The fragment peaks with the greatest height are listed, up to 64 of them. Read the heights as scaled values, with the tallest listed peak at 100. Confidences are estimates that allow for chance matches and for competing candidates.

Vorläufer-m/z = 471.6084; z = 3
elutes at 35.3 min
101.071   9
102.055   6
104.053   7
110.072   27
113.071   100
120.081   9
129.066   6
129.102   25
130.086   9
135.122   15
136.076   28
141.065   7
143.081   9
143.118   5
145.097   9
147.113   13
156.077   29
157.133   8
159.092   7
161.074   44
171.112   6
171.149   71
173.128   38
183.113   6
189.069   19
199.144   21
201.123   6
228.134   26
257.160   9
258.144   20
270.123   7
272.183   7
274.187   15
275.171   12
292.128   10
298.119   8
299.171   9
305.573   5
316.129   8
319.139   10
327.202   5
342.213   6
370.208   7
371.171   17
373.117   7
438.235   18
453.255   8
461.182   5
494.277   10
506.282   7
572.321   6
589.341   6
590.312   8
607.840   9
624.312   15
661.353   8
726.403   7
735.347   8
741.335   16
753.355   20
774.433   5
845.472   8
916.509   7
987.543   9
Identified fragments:
| m/z | ion |
|---|---|
| 156.077 | y1 +H |
| 319.139 | y2 +Y |
| 453.255 | y3 +K[Label:13C(6)] |
| 590.312 | y4 +H |
| 661.353 | y5 +A |
| 774.433 | y6 +L |
| 845.472 | y7 +A |
| 916.509 | y8 +A |
| 987.543 | y9 +A |
| 494.277 | y9^2+ |
| 572.321 | y11^2+ +GV |
| 607.840 | y12^2+ +A |
| 199.144 | b2 +VV |
| 327.202 | b4 +AG |
| 171.149 | a2 |
| 228.134 | internal VAG |
| 299.171 | internal AGVA |
| 506.282 | internal AHK[Label:13C(6)]Y |
| 110.072 | H immonium |
| 136.076 | Y immonium |
Best candidate: VVAGVAAALAHK[Label:13C(6)]YH 0.99
Formula: C59[13C]6H103N19O16
Precursor mass error: +0.2 ppm
Explained intensity: 34%
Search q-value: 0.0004
Measured neutral mass: 1411.803 Da

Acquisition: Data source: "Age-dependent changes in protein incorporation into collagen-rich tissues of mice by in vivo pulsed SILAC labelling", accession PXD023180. The sample under study is from Mus musculus. Recorded for this sample: treatment: pulsed SILAC heavy lysine diet. Proteins were subjected to digestion with trypsin. Fragmentation used: HCD.